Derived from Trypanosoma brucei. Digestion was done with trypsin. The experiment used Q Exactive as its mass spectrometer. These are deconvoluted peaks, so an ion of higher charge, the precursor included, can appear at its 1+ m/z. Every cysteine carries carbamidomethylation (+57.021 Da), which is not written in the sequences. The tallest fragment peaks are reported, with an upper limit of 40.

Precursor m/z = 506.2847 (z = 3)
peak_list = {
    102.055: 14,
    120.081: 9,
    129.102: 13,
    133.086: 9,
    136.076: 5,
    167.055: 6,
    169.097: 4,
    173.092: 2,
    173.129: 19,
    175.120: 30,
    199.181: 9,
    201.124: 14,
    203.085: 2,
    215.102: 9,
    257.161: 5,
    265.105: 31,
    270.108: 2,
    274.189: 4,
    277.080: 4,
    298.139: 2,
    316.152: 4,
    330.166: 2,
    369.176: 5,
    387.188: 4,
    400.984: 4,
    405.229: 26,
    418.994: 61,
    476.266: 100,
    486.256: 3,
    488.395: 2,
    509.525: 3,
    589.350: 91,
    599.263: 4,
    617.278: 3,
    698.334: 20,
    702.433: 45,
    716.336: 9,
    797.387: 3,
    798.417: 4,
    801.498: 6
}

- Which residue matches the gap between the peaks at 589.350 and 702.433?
  Peak-to-peak difference 113.083; matches leucine or isoleucine (L/I), residue mass 113.084.

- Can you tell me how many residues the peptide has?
  Peptide length = 14 residues.

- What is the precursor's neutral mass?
  The value is 1515.832 Da, the product of (m/z − 1.00728) and 3.

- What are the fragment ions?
  175.120: y1 +R
274.189: y2 +V
405.229: y3 +M
476.266: y4 +A
589.350: y5 +L
702.433: y6 +L
801.498: y7 +V
215.102: b2 +VD
316.152: b3 +T
387.188: b4 +A
486.256: b5 +V
257.161: y2-NH3
298.139: b3-H2O
369.176: b4-H2O
698.334: b7-H2O
173.092: int TA
173.129: int VT-CO
201.124: int VT
203.085: int AM
330.166: int VTE
102.055: E immonium

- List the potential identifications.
  VDTAVTEVLLAMVR
Estimated probability: 99%
Alternatives: none in contention